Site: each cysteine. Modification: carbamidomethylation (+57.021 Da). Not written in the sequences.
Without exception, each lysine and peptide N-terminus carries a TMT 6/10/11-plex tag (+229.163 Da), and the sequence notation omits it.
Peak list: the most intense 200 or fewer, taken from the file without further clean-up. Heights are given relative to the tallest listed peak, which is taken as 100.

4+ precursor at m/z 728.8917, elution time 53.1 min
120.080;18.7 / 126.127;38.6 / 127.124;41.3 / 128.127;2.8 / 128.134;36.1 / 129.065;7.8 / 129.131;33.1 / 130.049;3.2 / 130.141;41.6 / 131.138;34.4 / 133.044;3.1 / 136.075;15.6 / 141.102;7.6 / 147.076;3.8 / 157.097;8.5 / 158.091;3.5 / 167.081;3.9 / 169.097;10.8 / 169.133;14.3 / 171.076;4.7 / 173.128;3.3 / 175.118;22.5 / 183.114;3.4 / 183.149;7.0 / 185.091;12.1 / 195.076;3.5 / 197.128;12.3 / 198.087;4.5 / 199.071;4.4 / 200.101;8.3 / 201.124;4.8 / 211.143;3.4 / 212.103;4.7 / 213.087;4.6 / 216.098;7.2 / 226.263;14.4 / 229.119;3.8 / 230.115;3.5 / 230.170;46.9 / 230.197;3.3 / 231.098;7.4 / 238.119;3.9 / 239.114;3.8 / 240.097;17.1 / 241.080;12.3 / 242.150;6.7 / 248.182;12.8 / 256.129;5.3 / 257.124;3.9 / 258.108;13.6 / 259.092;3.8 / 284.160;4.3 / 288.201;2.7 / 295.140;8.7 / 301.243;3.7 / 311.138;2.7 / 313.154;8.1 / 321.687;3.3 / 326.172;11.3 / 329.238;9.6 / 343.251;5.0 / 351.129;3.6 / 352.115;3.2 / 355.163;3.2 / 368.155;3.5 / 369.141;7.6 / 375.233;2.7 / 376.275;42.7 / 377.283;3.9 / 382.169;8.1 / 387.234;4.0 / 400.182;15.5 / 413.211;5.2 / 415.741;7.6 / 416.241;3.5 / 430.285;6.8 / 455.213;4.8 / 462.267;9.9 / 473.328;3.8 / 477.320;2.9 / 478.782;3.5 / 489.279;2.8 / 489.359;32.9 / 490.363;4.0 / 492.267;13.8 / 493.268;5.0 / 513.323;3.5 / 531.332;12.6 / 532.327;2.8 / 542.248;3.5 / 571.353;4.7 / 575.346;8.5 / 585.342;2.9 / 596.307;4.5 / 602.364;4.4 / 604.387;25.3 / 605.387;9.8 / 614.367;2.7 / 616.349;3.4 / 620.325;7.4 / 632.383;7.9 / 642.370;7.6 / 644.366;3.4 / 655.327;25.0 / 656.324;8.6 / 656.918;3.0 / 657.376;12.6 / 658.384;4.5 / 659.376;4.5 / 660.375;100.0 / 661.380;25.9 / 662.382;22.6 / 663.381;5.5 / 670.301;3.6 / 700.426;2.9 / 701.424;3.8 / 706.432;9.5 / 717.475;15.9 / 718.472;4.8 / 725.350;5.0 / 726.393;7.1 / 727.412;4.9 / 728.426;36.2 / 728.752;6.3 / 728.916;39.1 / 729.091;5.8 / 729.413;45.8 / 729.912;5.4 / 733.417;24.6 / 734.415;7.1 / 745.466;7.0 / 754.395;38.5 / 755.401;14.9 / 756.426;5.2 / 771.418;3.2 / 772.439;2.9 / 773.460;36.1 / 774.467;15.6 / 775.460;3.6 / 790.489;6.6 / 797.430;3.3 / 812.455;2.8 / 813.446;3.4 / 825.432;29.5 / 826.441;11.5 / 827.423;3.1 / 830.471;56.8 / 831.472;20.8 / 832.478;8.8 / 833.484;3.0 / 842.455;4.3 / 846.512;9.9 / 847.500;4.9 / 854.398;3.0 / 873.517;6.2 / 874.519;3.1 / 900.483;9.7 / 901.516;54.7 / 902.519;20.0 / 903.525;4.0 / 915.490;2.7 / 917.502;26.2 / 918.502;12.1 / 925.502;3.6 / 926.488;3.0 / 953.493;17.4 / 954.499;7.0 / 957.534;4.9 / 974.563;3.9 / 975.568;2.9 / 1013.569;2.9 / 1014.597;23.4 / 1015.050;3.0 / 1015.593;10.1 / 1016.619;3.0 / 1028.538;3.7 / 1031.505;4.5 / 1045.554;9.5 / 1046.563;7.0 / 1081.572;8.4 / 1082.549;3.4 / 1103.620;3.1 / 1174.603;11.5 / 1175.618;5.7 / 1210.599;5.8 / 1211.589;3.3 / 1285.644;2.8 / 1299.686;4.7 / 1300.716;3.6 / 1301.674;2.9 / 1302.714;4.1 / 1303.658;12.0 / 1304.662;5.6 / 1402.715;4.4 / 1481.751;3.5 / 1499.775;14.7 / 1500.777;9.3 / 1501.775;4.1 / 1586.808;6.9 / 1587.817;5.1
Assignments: 175.118 y1 +R, 288.201 y2 +L, 375.233 y3 +S, 462.267 y4 +S, 575.346 y5 +L, 733.417 y7 +AS, 830.471 y8 +P, 415.741 y8^2+, 917.502 y9 +S, 1045.554 y10 +Q, 1174.603 y11 +E, 1303.658 y12 +E, 1402.715 y13 +V, 1499.775 y14 +P, 1586.808 y15 +S, 596.307 y22^4+, 329.238 b1 +V, 430.285 b2 +T, 531.332 b3 +T, 660.375 b4 +E, 773.460 b5 +I, 901.516 b6 +Q, 1014.597 b7 +L, 158.091 y1-17, 644.366 y6-18, 812.455 y8-18, 813.446 y8-17, 900.483 y9-17, 1028.538 y10-17, 1285.644 y12-18, 1481.751 y14-18, 513.323 b3-18, 642.370 b4-18, 301.243 a1, 632.383 a4, 745.466 a5, 873.517 a6, 238.119 internal SPA-18, 256.129 internal SPA, 284.160 internal SPV, 326.172 internal PVE, 400.182 internal PSQS, 455.213 internal PVEE, 670.301 internal PVEEQS, 230.170 cleaved tag, 126.127 reporter ion, 127.124 reporter ion, 128.127 reporter ion, 128.134 reporter ion, 129.131 reporter ion, 130.141 reporter ion, 131.138 reporter ion, 416.241 y8^2+ M+1, 661.380 b4 M+1, 662.382 b4 M+2, 663.381 b4 M+3, 734.415 y7 M+1, 774.467 b5 M+1, 831.472 y8 M+1, 832.478 y8 M+2, 833.484 y8 M+3, 874.519 a6 M+1, 902.519 b6 M+1, 903.525 b6 M+2, 918.502 y9 M+1, 1015.593 b7 M+1, 1046.563 y10 M+1, 1304.662 y12 M+1, 1500.777 y14 M+1, 1501.775 y14 M+2, 1587.817 y15 M+1
Suggested sequence: VTTEIQLPSQSPVEEQSPASLSSLR 0.99
Precursor error: +1.2 ppm
Source protein: LIM domain only protein 7 (LMO7, Q8WWI1)
Residues: 857-881
Protein's organism: Homo sapiens

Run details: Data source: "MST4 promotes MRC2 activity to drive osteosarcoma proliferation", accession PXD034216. Sample origin: Homo sapiens. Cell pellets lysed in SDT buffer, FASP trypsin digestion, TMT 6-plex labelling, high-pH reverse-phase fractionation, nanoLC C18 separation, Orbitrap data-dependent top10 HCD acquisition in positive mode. Conditions of this sample: strain: SaOS-2; material: osteosarcoma cells; tmt mix: MST4 overexpression and empty vector control, three replicates each. The peptides come from proteins digested with trypsin. Fragmentation by HCD; spectra measured on Orbitrap Fusion.